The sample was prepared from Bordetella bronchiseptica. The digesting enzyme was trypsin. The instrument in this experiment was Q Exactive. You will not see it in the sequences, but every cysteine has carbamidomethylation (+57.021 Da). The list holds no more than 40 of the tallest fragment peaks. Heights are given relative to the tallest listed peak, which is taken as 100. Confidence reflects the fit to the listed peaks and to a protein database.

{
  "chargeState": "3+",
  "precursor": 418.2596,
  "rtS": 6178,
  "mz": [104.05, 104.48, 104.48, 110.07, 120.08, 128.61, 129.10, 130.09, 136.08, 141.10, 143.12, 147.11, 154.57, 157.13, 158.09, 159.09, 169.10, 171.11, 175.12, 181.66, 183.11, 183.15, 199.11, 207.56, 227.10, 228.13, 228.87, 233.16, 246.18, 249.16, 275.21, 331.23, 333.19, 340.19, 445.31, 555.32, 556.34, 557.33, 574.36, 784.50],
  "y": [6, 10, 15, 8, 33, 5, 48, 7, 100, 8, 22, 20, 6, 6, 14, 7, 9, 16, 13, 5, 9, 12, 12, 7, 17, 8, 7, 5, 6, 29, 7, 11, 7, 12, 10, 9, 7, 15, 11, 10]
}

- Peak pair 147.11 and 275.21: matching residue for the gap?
  The gap comes to 128.10. The residue that fits is lysine (K), residue mass 128.09.

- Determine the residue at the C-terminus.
  Lysine [K].

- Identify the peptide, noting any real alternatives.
  INAVAPIEGLKK
How sure: 0.99

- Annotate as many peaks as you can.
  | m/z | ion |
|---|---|
| 129.10 | y1-H2O |
| 147.11 | y1 |
| 557.33 | y5-NH3 |
| 574.36 | y5 |
| 784.50 | y7 |
| 445.31 | y4 |
| 228.13 | b2 |
| 130.09 | y1-NH3 |
| 275.21 | y2 |